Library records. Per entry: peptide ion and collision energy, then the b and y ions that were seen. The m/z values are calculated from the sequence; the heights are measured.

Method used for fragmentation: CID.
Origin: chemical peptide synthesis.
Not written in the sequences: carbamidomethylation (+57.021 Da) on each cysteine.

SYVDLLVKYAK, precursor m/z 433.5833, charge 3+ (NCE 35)
BEGIN PEAKS
m/z 147.1128; intensity 1; label y1
m/z 191.1103; intensity 1; label y3 2+
m/z 218.1499; intensity 1; label y2
m/z 251.1026; intensity 88; label b2
m/z 255.1577; intensity 1; label y4 2+
m/z 304.6920; intensity 2; label y5 2+
m/z 350.1711; intensity 7; label b3
m/z 361.2340; intensity 2; label y6 2+
m/z 381.2133; intensity 2; label y3
m/z 417.7760; intensity 35; label y7 2+
m/z 459.7684; intensity 1; label b8 2+
m/z 465.1980; intensity 2; label b4
m/z 475.2895; intensity 44; label y8 2+
m/z 509.3082; intensity 2; label y4
m/z 524.8237; intensity 1000; label y9 2+
m/z 541.3000; intensity 1; label b9 2+
m/z 576.8186; intensity 1; label b10 2+
m/z 578.2820; intensity 2; label b5
m/z 606.3553; intensity 34; label y10 2+
m/z 608.3766; intensity 4; label y5
m/z 691.3661; intensity 1; label b6
m/z 721.4607; intensity 2; label y6
m/z 790.4345; intensity 1; label b7
m/z 834.5447; intensity 1; label y7
m/z 918.5295; intensity 1; label b8
m/z 949.5717; intensity 1; label y8
m/z 1081.5928; intensity 1; label b9
END PEAKS

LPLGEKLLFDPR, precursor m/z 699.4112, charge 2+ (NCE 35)
BEGIN PEAKS
m/z 211.1441; intensity 1; label b2
m/z 272.1717; intensity 631; label y2
m/z 324.2282; intensity 1; label b3
m/z 381.2496; intensity 1; label b4
m/z 387.1987; intensity 2; label y3
m/z 432.7813; intensity 1; label b8 2+
m/z 506.3155; intensity 2; label b9 2+
m/z 509.2900; intensity 1; label y8 2+
m/z 510.2922; intensity 9; label b5
m/z 534.2671; intensity 7; label y4
m/z 537.8007; intensity 3; label y9 2+
m/z 563.8290; intensity 10; label b10 2+
m/z 594.3428; intensity 4; label y10 2+
m/z 612.3553; intensity 2; label b11 2+
m/z 638.3872; intensity 15; label b6
m/z 642.8691; intensity 12; label y11 2+
m/z 647.3511; intensity 9; label y5
m/z 751.4713; intensity 14; label b7
m/z 760.4352; intensity 15; label y6
m/z 864.5553; intensity 23; label b8
m/z 888.5302; intensity 8; label y7
m/z 1011.6237; intensity 18; label b9
m/z 1017.5728; intensity 3; label y8
m/z 1074.5942; intensity 8; label y9
m/z 1126.6506; intensity 1000; label b10
m/z 1187.6783; intensity 4; label y10
m/z 1223.7035; intensity 1; label b11
m/z 1284.7311; intensity 1; label y11
END PEAKS

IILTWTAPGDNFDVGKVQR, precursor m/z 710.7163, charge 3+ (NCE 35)
BEGIN PEAKS
m/z 201.6266; intensity 1; label y3 2+
m/z 227.1754; intensity 120; label b2
m/z 294.1848; intensity 3; label y5 2+
m/z 303.1775; intensity 4; label y2
m/z 340.2595; intensity 78; label b3
m/z 343.7190; intensity 11; label y6 2+
m/z 401.2325; intensity 17; label y7 2+
m/z 402.2459; intensity 12; label y3
m/z 441.3072; intensity 127; label b4
m/z 474.7667; intensity 5; label y8 2+
m/z 530.3409; intensity 8; label y4
m/z 531.7881; intensity 64; label y9 2+
m/z 587.3624; intensity 22; label y5
m/z 589.3016; intensity 18; label y10 2+
m/z 617.8124; intensity 37; label y11 2+
m/z 627.3865; intensity 171; label b5
m/z 666.3387; intensity 691; label y12 2+
m/z 686.4308; intensity 62; label y6
m/z 701.8573; intensity 317; label y13 2+
m/z 728.4341; intensity 46; label b6
m/z 752.3812; intensity 801; label y14 2+
m/z 799.4713; intensity 93; label b7
m/z 801.4577; intensity 27; label y7
m/z 864.9514; intensity 6; label b16 2+
m/z 896.5240; intensity 1000; label b8
m/z 948.5261; intensity 3; label y8
m/z 953.5455; intensity 693; label b9
m/z 978.5149; intensity 2; label b18 2+
m/z 1009.0287; intensity 19; label y18 2+
m/z 1062.5691; intensity 23; label y9
m/z 1068.5724; intensity 5; label b10
m/z 1177.5961; intensity 1; label y10
m/z 1182.6154; intensity 1; label b11
m/z 1234.6174; intensity 1; label y11
m/z 1329.6837; intensity 2; label b12
m/z 1331.6703; intensity 10; label y12
m/z 1402.7074; intensity 1; label y13
m/z 1503.7550; intensity 1; label y14
END PEAKS

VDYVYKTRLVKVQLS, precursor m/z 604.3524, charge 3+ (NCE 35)
BEGIN PEAKS
m/z 215.1026; intensity 57; label b2
m/z 219.1339; intensity 18; label y2
m/z 337.2158; intensity 1; label y6 2+
m/z 347.1925; intensity 21; label y3
m/z 378.1660; intensity 154; label b3
m/z 384.7000; intensity 8; label b6 2+
m/z 446.2609; intensity 28; label y4
m/z 471.8084; intensity 28; label y8 2+
m/z 477.2344; intensity 49; label b4
m/z 513.2744; intensity 72; label b8 2+
m/z 522.3322; intensity 100; label y9 2+
m/z 569.8164; intensity 254; label b9 2+
m/z 574.3559; intensity 54; label y5
m/z 586.3797; intensity 207; label y10 2+
m/z 619.3506; intensity 63; label b10 2+
m/z 640.2977; intensity 27; label b5
m/z 667.9114; intensity 534; label y11 2+
m/z 673.4243; intensity 30; label y6
m/z 683.3981; intensity 57; label b11 2+
m/z 717.4456; intensity 281; label y12 2+
m/z 732.9323; intensity 47; label b12 2+
m/z 768.3926; intensity 17; label b6
m/z 786.5084; intensity 52; label y7
m/z 796.9616; intensity 214; label b13 2+
m/z 798.9772; intensity 1000; label y13 2+
m/z 853.5036; intensity 100; label b14 2+
m/z 856.4907; intensity 293; label y14 2+
m/z 869.4404; intensity 5; label b7
m/z 942.6095; intensity 2; label y8
m/z 1025.5415; intensity 7; label b8
m/z 1043.6571; intensity 8; label y9
m/z 1138.6255; intensity 19; label b9
m/z 1171.7521; intensity 3; label y10
m/z 1237.6940; intensity 13; label b10
m/z 1334.8154; intensity 2; label y11
m/z 1365.7889; intensity 8; label b11
m/z 1464.8573; intensity 1; label b12
END PEAKS

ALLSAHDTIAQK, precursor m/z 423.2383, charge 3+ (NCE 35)
BEGIN PEAKS
m/z 147.1128; intensity 10; label y1
m/z 185.1284; intensity 77; label b2
m/z 230.1499; intensity 1; label y4 2+
m/z 275.1714; intensity 1; label y2
m/z 280.6738; intensity 1; label y5 2+
m/z 297.1739; intensity 2; label b6 2+
m/z 298.2125; intensity 14; label b3
m/z 346.2085; intensity 5; label y3
m/z 385.2445; intensity 4; label b4
m/z 405.2112; intensity 5; label b8 2+
m/z 406.7167; intensity 5; label y7 2+
m/z 442.2352; intensity 19; label y8 2+
m/z 456.2816; intensity 1; label b5
m/z 459.2926; intensity 1; label y4
m/z 461.7533; intensity 2; label b9 2+
m/z 542.2933; intensity 1000; label y10 2+
m/z 560.3402; intensity 1; label y5
m/z 598.8353; intensity 25; label y11 2+
m/z 675.3672; intensity 4; label y6
m/z 708.3675; intensity 1; label b7
m/z 809.4152; intensity 2; label b8
m/z 812.4261; intensity 1; label y7
m/z 883.4632; intensity 1; label y8
m/z 922.4993; intensity 1; label b9
END PEAKS

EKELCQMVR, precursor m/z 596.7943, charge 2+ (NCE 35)
BEGIN PEAKS
m/z 175.1190; intensity 68; label y1
m/z 258.1448; intensity 121; label b2
m/z 267.1469; intensity 13; label y4 2+
m/z 274.1874; intensity 100; label y2
m/z 330.6547; intensity 17; label b5 2+
m/z 347.1622; intensity 20; label y5 2+
m/z 387.1874; intensity 189; label b3
m/z 403.7042; intensity 28; label y6 2+
m/z 405.2278; intensity 150; label y3
m/z 460.2042; intensity 17; label b7 2+
m/z 468.2255; intensity 46; label y7 2+
m/z 500.2715; intensity 100; label b4
m/z 509.7384; intensity 19; label b8 2+
m/z 532.2730; intensity 501; label y8 2+
m/z 533.2864; intensity 358; label y4
m/z 660.3021; intensity 34; label b5
m/z 693.3171; intensity 688; label y5
m/z 788.3607; intensity 30; label b6
m/z 806.4011; intensity 627; label y6
m/z 919.4012; intensity 58; label b7
m/z 935.4437; intensity 1000; label y7
m/z 1018.4696; intensity 135; label b8
m/z 1063.5387; intensity 10; label y8
END PEAKS

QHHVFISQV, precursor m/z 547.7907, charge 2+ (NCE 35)
BEGIN PEAKS
m/z 246.1448; intensity 73; label y2
m/z 266.1248; intensity 24; label b2
m/z 325.1639; intensity 10; label b5 2+
m/z 333.1768; intensity 390; label y3
m/z 381.7059; intensity 23; label b6 2+
m/z 403.1837; intensity 27; label b3
m/z 415.2320; intensity 34; label y7 2+
m/z 425.2219; intensity 84; label b7 2+
m/z 446.2609; intensity 115; label y4
m/z 489.2512; intensity 1000; label b8 2+
m/z 502.2521; intensity 112; label b4
m/z 593.3293; intensity 120; label y5
m/z 649.3205; intensity 89; label b5
m/z 692.3978; intensity 24; label y6
m/z 762.4045; intensity 505; label b6
m/z 829.4567; intensity 35; label y7
m/z 849.4366; intensity 76; label b7
m/z 966.5156; intensity 5; label y8
m/z 977.4952; intensity 25; label b8
END PEAKS

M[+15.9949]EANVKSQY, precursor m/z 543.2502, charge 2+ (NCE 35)
BEGIN PEAKS
m/z 182.0812; intensity 129; label y1
m/z 263.1370; intensity 1; label y4 2+
m/z 277.0853; intensity 331; label b2
m/z 310.1397; intensity 32; label y2
m/z 345.1680; intensity 13; label b6 2+
m/z 348.1224; intensity 293; label b3
m/z 369.6927; intensity 10; label y6 2+
m/z 388.6840; intensity 15; label b7 2+
m/z 397.1718; intensity 241; label y3
m/z 405.2112; intensity 8; label y7 2+
m/z 452.7133; intensity 661; label b8 2+
m/z 462.1653; intensity 199; label b4
m/z 525.2667; intensity 1000; label y4
m/z 561.2337; intensity 635; label b5
m/z 624.3351; intensity 214; label y5
m/z 689.3287; intensity 104; label b6
m/z 738.3781; intensity 449; label y6
m/z 776.3607; intensity 131; label b7
m/z 809.4152; intensity 540; label y7
m/z 904.4193; intensity 281; label b8
m/z 938.4578; intensity 33; label y8
END PEAKS

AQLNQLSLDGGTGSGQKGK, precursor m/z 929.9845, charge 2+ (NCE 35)
BEGIN PEAKS
m/z 313.1870; intensity 25; label b3
m/z 332.2292; intensity 20; label y3
m/z 410.2196; intensity 24; label y9 2+
m/z 427.2299; intensity 28; label b4
m/z 460.2878; intensity 8; label y4
m/z 496.2438; intensity 11; label y11 2+
m/z 517.3093; intensity 43; label y5
m/z 552.7858; intensity 11; label y12 2+
m/z 555.2885; intensity 61; label b5
m/z 596.3018; intensity 3; label y13 2+
m/z 604.3413; intensity 35; label y6
m/z 652.8439; intensity 32; label y14 2+
m/z 661.3628; intensity 106; label y7
m/z 668.3726; intensity 88; label b6
m/z 716.8732; intensity 20; label y15 2+
m/z 755.4046; intensity 37; label b7
m/z 762.4105; intensity 60; label y8
m/z 773.8947; intensity 176; label y16 2+
m/z 819.4319; intensity 71; label y9
m/z 828.4210; intensity 5; label b17 2+
m/z 830.4366; intensity 365; label y17 2+
m/z 856.9318; intensity 16; label b18 2+
m/z 868.4887; intensity 61; label b8
m/z 876.4534; intensity 1000; label y10
m/z 894.4659; intensity 28; label y18 2+
m/z 983.5156; intensity 193; label b9
m/z 991.4803; intensity 322; label y11
m/z 1040.5371; intensity 9; label b10
m/z 1097.5586; intensity 12; label b11
m/z 1104.5643; intensity 192; label y12
m/z 1191.5964; intensity 610; label y13
m/z 1198.6062; intensity 21; label b12
m/z 1255.6277; intensity 6; label b13
m/z 1304.6804; intensity 235; label y14
m/z 1342.6598; intensity 12; label b14
m/z 1399.6812; intensity 8; label b15
m/z 1432.7390; intensity 57; label y15
m/z 1527.7397; intensity 24; label b16
m/z 1546.7820; intensity 58; label y16
m/z 1655.8347; intensity 23; label b17
m/z 1659.8661; intensity 24; label y17
m/z 1712.8562; intensity 5; label b18
END PEAKS

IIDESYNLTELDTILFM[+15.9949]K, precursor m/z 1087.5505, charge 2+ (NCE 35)
BEGIN PEAKS
m/z 342.2024; intensity 21; label b3
m/z 441.2166; intensity 247; label y3
m/z 471.2449; intensity 41; label b4
m/z 554.3007; intensity 525; label y4
m/z 558.2770; intensity 33; label b5
m/z 563.2966; intensity 25; label y9 2+
m/z 667.3848; intensity 109; label y5
m/z 670.3625; intensity 25; label y11 2+
m/z 721.3403; intensity 83; label b6
m/z 727.3840; intensity 56; label y12 2+
m/z 768.4324; intensity 220; label y6
m/z 808.9156; intensity 60; label y13 2+
m/z 835.3832; intensity 265; label b7
m/z 852.4316; intensity 61; label y14 2+
m/z 883.4594; intensity 446; label y7
m/z 916.9529; intensity 76; label y15 2+
m/z 948.4673; intensity 549; label b8
m/z 974.4664; intensity 174; label y16 2+
m/z 996.5435; intensity 448; label y8
m/z 1031.0084; intensity 153; label y17 2+
m/z 1049.5150; intensity 262; label b9
m/z 1125.5861; intensity 495; label y9
m/z 1178.5576; intensity 211; label b10
m/z 1226.6337; intensity 1000; label y10
m/z 1291.6416; intensity 168; label b11
m/z 1339.7178; intensity 407; label y11
m/z 1406.6686; intensity 177; label b12
m/z 1453.7607; intensity 417; label y12
m/z 1507.7162; intensity 138; label b13
m/z 1616.8240; intensity 222; label y13
m/z 1620.8003; intensity 277; label b14
m/z 1703.8561; intensity 188; label y14
m/z 1733.8844; intensity 131; label b15
m/z 1832.8987; intensity 13; label y15
m/z 1880.9528; intensity 55; label b16
m/z 1947.9255; intensity 39; label y16
END PEAKS

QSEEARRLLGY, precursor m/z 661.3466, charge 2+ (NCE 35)
BEGIN PEAKS
m/z 216.0979; intensity 4; label b2
m/z 239.1026; intensity 58; label y2
m/z 311.1896; intensity 5; label y5 2+
m/z 345.1405; intensity 9; label b3
m/z 351.1643; intensity 4; label b6 2+
m/z 352.1867; intensity 14; label y3
m/z 389.2401; intensity 14; label y6 2+
m/z 424.7587; intensity 350; label y7 2+
m/z 429.2148; intensity 78; label b7 2+
m/z 465.2708; intensity 13; label y4
m/z 474.1831; intensity 16; label b4
m/z 485.7569; intensity 60; label b8 2+
m/z 489.2800; intensity 318; label y8 2+
m/z 542.2989; intensity 60; label b9 2+
m/z 545.2202; intensity 35; label b5
m/z 553.8013; intensity 114; label y9 2+
m/z 570.8096; intensity 1000; label b10 2+
m/z 597.3173; intensity 122; label y10 2+
m/z 621.3719; intensity 151; label y5
m/z 701.3213; intensity 42; label b6
m/z 777.4730; intensity 17; label y6
m/z 848.5101; intensity 114; label y7
m/z 857.4224; intensity 9; label b7
m/z 977.5527; intensity 44; label y8
m/z 1083.5906; intensity 1; label b9
m/z 1106.5953; intensity 43; label y9
m/z 1140.6119; intensity 31; label b10
END PEAKS

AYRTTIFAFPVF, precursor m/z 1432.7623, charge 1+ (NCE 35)
BEGIN PEAKS
m/z 492.2565; intensity 51; label b4
m/z 509.2758; intensity 105; label y4
m/z 593.3042; intensity 76; label b5
m/z 706.3882; intensity 131; label b6
m/z 727.3813; intensity 15; label y6
m/z 840.4655; intensity 7; label y7
m/z 853.4567; intensity 360; label b7
m/z 924.4938; intensity 502; label b8
m/z 941.5131; intensity 83; label y8
m/z 1042.5608; intensity 28; label y9
m/z 1071.5621; intensity 973; label b9
m/z 1168.6150; intensity 172; label b10
m/z 1198.6619; intensity 358; label y10
m/z 1267.6833; intensity 1000; label b11
m/z 1361.7252; intensity 125; label y11
END PEAKS

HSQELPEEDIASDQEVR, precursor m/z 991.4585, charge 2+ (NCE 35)
BEGIN PEAKS
m/z 274.1874; intensity 1; label y2
m/z 353.1568; intensity 14; label b3
m/z 403.2299; intensity 14; label y3
m/z 459.2380; intensity 5; label y8 2+
m/z 482.1994; intensity 81; label b4
m/z 516.7515; intensity 5; label y9 2+
m/z 531.2885; intensity 139; label y4
m/z 533.2278; intensity 7; label b9 2+
m/z 581.2728; intensity 1; label y10 2+
m/z 595.2834; intensity 318; label b5
m/z 625.2884; intensity 1; label b11 2+
m/z 646.3155; intensity 32; label y5
m/z 692.3362; intensity 11; label b6
m/z 694.3204; intensity 16; label y12 2+
m/z 726.3179; intensity 6; label b13 2+
m/z 733.3475; intensity 93; label y6
m/z 750.8625; intensity 8; label y13 2+
m/z 804.3846; intensity 124; label y7
m/z 821.3788; intensity 31; label b7
m/z 854.8685; intensity 9; label b15 2+
m/z 879.4130; intensity 12; label y15 2+
m/z 904.4026; intensity 3; label b16 2+
m/z 917.4687; intensity 186; label y8
m/z 922.9291; intensity 25; label y16 2+
m/z 950.4214; intensity 48; label b8
m/z 1032.4956; intensity 89; label y9
m/z 1065.4484; intensity 104; label b9
m/z 1161.5382; intensity 86; label y10
m/z 1178.5323; intensity 59; label b10
m/z 1249.5696; intensity 73; label b11
m/z 1290.5808; intensity 37; label y11
m/z 1336.6016; intensity 25; label b12
m/z 1387.6335; intensity 1000; label y12
m/z 1451.6285; intensity 124; label b13
m/z 1500.7177; intensity 159; label y13
m/z 1579.6870; intensity 13; label b14
m/z 1629.7603; intensity 58; label y14
m/z 1708.7296; intensity 29; label b15
m/z 1757.8188; intensity 60; label y15
m/z 1807.7981; intensity 21; label b16
m/z 1844.8508; intensity 22; label y16
END PEAKS

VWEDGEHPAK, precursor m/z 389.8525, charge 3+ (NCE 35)
BEGIN PEAKS
m/z 147.1128; intensity 20; label y1
m/z 158.1050; intensity 1; label y3 2+
m/z 218.1499; intensity 7; label y2
m/z 226.6344; intensity 45; label y4 2+
m/z 286.1550; intensity 642; label b2
m/z 291.1557; intensity 1; label y5 2+
m/z 315.2027; intensity 168; label y3
m/z 319.6665; intensity 245; label y6 2+
m/z 377.1799; intensity 194; label y7 2+
m/z 415.1976; intensity 29; label b3
m/z 427.1774; intensity 47; label b7 2+
m/z 441.7012; intensity 1000; label y8 2+
m/z 452.2616; intensity 56; label y4
m/z 511.2223; intensity 12; label b9 2+
m/z 530.2245; intensity 54; label b4
m/z 534.7409; intensity 931; label y9 2+
m/z 581.3042; intensity 4; label y5
m/z 587.2460; intensity 4; label b5
m/z 638.3256; intensity 57; label y6
m/z 716.2886; intensity 4; label b6
m/z 753.3526; intensity 75; label y7
m/z 853.3475; intensity 3; label b7
m/z 882.3952; intensity 11; label y8
m/z 950.4003; intensity 1; label b8
END PEAKS